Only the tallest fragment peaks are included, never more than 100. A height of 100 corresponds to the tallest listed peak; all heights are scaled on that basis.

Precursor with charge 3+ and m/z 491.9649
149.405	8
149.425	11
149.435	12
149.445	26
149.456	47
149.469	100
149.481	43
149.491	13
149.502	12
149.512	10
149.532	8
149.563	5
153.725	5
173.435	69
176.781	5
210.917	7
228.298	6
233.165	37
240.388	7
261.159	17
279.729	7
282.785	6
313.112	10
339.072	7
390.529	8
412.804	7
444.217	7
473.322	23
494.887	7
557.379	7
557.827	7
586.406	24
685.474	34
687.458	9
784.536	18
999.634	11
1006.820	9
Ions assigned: y4 at 473.32; y5 at 586.41; y6 at 685.47; y7 at 784.54; y10 at 999.63; y11(2+) at 557.83; b2 at 261.16; a2 at 233.17
Ranking:
1) FIVDGGTVVLAVRK: firm, 99%
Mods: none; Formula: C68H116N18O18; Monoisotopic mass: 1472.8715 Da; Precursor mass error: +0.9 ppm; Protein's organism: Clostridioides difficile

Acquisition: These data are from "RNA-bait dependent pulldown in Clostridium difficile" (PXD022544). The sample material stems from Clostridioides difficile 630. Digested with trypsin. The peptide ions were fragmented by HCD; the mass spectrometer was Orbitrap Fusion.